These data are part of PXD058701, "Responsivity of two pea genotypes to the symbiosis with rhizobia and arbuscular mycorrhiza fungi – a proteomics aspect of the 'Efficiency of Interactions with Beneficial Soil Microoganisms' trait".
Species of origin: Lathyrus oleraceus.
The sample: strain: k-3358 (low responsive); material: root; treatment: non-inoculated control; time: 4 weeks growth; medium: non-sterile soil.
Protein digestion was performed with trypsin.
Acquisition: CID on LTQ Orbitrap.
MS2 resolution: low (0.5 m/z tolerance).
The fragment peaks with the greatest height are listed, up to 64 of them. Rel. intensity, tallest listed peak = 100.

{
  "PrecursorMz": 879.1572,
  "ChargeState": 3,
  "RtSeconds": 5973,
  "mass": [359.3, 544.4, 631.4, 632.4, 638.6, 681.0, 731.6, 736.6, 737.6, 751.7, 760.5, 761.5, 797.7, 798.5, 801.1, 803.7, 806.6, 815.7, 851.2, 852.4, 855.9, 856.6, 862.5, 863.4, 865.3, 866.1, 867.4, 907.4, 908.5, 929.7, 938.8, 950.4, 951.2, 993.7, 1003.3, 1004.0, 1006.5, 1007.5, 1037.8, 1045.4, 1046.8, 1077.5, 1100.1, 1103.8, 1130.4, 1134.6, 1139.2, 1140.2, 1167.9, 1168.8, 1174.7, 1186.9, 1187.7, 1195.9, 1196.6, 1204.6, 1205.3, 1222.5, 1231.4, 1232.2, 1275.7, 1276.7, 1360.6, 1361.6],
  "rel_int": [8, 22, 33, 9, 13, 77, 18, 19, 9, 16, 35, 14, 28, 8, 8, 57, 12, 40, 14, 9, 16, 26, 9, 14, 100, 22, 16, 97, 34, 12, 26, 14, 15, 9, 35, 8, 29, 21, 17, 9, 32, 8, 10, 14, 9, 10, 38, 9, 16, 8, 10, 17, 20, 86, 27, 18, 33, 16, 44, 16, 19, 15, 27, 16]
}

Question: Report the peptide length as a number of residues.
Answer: 25 residues in total.

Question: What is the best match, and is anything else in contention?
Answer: LNPIGKIPVLETPEGAVFESNAIAR, confident, 99%

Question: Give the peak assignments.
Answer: 359.3 y3, 544.4 y5, 631.4 y6, 760.5 y7, 907.4 y8, 1006.5 y9, 1077.5 y10, 1134.6 y11, 1360.6 y13, 681.0 y13++, 731.6 y14++, 950.4 y18++, 1204.6 y23++, 803.7 y23+++, 736.6 b7, 1174.7 b11, 1275.7 b12, 638.6 b12++, 751.7 b14++, 815.7 b16++, 865.3 b17++, 938.8 b18++, 1003.3 b19++, 1046.8 b20++, 1103.8 b21++, 1139.2 b22++, 1195.9 b23++, 1231.4 b24++, 806.6 b16-H2O++, 929.7 b18-H2O++, 1037.8 b20-H2O++, 737.6 b7 isotope, 761.5 y7 isotope, 908.5 y8 isotope, 1007.5 y9 isotope, 1276.7 b12 isotope, 1361.6 y13 isotope

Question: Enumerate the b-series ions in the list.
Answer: b7, b11, b12, b14, b16, b17, b18, b19, b20, b21, b22, b23 and b24.

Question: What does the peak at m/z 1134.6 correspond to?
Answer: What appears at m/z 1134.6 is y11, namely the last 11 residues (GAVFESNAIAR), charge 1+.

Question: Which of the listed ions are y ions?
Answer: y3, y5, y6, y7, y8, y9, y10, y11, y13, y14, y18 and y23.